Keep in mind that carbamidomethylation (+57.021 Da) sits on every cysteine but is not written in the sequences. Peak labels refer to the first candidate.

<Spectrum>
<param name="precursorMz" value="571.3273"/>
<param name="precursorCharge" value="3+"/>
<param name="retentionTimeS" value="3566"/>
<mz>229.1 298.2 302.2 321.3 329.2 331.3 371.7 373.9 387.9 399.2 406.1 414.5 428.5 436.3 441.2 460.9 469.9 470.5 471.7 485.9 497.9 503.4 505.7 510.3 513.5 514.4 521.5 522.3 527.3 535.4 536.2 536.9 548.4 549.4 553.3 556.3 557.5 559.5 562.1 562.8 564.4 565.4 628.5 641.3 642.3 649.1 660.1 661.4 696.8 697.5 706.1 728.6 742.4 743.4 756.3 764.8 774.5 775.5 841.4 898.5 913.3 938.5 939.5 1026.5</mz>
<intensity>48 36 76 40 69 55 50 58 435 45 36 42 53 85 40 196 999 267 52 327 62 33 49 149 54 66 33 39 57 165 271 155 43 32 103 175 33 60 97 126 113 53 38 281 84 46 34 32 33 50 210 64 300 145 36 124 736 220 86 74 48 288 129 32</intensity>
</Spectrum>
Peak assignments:
| m/z | ion |
|---|---|
| 302.2 | y2 |
| 641.3 | y5 |
| 742.4 | y6 |
| 371.7 | y6(2+) |
| 841.4 | y7 |
| 938.5 | y8 |
| 469.9 | y8(2+) |
| 660.1 | y12(2+) |
| 728.6 | y13(2+) |
| 564.4 | b5 |
| 661.4 | b6 |
| 774.5 | b7 |
| 387.9 | b7(2+) |
| 436.3 | b8(2+) |
| 485.9 | b9(2+) |
| 649.1 | b12(2+) |
| 706.1 | b13(2+) |
| 399.2 | y3-17 |
| 460.9 | y8-18(2+) |
| 229.1 | a2 |
| 536.2 | b10(2+) or a5 |
| 565.4 | b5 iso1 |
| 642.3 | y5 iso1 |
| 743.4 | y6 iso1 |
| 775.5 | b7 iso1 |
| 939.5 | y8 iso1 |
Sequence: KQHGIPIPVTPKNPW - 99%
Modifications: none; Theoretical neutral mass: 1710.9570 Da; Bond coverage: 10 of 14; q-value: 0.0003; Source protein: Argininosuccinate synthase (ASS1, P00966); Organism: Homo sapiens; Specificity: one end was not made by the enzyme

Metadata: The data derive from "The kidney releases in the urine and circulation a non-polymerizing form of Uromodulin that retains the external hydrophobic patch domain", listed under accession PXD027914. The sample was sourced from Homo sapiens. Sample details: method: Orbitrap Fusion Lumos, chymotrypsin digest, CID. Cleaved with chymotrypsin. Fragmentation technique: CID. Fragment m/z values are accurate only to about 0.5.